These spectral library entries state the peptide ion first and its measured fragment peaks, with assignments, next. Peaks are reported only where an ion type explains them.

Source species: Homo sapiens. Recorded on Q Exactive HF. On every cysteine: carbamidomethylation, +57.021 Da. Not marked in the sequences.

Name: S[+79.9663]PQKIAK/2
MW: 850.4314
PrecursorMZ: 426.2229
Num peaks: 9
129.102 100 y1-H2O
130.086 34 y1-NH3
147.113 37 y1
167.082 10 b2-H3PO4
342.723 22 y6²⁺
377.235 74 precursor-H3PO4²⁺
587.389 21 y5
607.358 7 b6-H3PO4
684.442 19 y6
ID confidence: 99%